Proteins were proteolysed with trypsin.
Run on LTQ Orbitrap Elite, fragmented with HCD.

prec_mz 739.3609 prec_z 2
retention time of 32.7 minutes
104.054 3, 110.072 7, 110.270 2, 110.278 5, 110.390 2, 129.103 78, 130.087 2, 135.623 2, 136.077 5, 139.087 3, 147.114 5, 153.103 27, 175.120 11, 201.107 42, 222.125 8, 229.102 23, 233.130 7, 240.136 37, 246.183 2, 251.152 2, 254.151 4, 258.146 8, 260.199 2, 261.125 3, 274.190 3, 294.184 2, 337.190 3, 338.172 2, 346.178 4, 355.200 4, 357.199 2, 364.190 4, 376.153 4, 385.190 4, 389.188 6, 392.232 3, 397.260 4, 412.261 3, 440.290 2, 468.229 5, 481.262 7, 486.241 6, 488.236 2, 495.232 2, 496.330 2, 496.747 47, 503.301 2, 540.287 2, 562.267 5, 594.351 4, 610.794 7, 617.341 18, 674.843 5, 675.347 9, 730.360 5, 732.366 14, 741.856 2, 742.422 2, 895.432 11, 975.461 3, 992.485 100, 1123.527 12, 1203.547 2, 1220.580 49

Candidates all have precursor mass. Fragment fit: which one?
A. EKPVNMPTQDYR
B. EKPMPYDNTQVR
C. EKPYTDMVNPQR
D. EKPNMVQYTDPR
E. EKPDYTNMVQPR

B = EKPMPYDNTQVR. Series b and y, matched ions: 8 for A, 16 for B, 8 for C, 8 for D and 8 for E.

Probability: 0.99
Fragment ions: 104.054: immonium M, 136.077: immonium Y, 175.120: y1, 201.107: int(PM-CO), 229.102: int(PM), 233.130: int(PY-CO), 240.136: b2-H2O, 258.146: b2, 261.125: int(PY), 274.190: y2, 337.190: b3-H2O, 338.172: b3-NH3, 355.200: b3, 357.199: int(KPM), 376.153: int(PYD), 468.229: b4-H2O, 486.241: b4, 488.236: y8-NH3^2, 496.747: y8^2, 503.301: y4, 562.267: y9^2, 610.794: y10^2, 617.341: y5, 674.843: y11^2, 730.360: prec-H2O^2, 732.366: y6, 895.432: y7, 975.461: y8-NH3, 992.485: y8, 1123.527: y9, 1203.547: y10-NH3, 1220.580: y10